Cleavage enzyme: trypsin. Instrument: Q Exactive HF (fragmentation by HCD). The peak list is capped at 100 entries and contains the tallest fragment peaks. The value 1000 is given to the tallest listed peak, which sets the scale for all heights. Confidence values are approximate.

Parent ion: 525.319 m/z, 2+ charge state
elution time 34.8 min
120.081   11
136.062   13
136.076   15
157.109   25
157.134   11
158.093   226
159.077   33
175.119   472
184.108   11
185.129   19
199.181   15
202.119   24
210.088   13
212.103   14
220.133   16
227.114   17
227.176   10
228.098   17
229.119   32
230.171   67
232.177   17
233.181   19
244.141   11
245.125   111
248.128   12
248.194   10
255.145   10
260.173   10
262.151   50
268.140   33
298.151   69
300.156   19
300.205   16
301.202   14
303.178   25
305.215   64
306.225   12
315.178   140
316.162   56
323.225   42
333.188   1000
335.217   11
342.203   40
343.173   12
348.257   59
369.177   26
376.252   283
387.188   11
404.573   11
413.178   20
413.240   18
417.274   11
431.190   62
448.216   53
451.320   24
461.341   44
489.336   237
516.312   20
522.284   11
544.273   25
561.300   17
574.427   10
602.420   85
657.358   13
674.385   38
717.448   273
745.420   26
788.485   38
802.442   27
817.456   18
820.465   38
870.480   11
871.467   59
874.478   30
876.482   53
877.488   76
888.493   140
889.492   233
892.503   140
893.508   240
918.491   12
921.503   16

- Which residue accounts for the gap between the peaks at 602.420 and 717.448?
  That is a gap of 115.028, so it matches aspartate (D) (residue mass 115.027).

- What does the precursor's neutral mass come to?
  The m/z less the proton mass (1.00728), all multiplied by 2, is 1048.623 Da.

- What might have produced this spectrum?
  (+304.21)-AILDASR (prob. 0.99)

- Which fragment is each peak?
  157.11 (y1-H2O) | 158.09 (y1-NH3) | 159.08 (internal-AS) | 175.12 (y1) | 199.18 (internal-IL-CO) | 227.18 (internal-IL) | 229.12 (internal-LD) | 244.14 (y2-H2O) | 245.13 (y2-NH3) | 262.15 (y2) | 300.16 (internal-LDA) | 305.22 (tag ion) | 315.18 (y3-H2O) | 316.16 (y3-NH3) | 333.19 (y3) | 342.20 (internal-ILD) | 348.26 (a1) | 376.25 (b1) | 387.19 (internal-LDAS) | 413.24 (internal-ILDA) | 431.19 (y4-NH3) | 448.22 (y4) | 461.34 (a2) | 489.34 (b2) | 516.31 (precursor-H2O^2+) | 544.27 (y5-NH3) | 561.30 (y5) | 574.43 (a3) | 602.42 (b3) | 657.36 (y6-NH3) | 674.39 (y6) | 717.45 (b4) | 788.49 (b5)

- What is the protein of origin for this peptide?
  Nucleolar protein 56 (Nop56, Q9D6Z1), residues 243 to 249.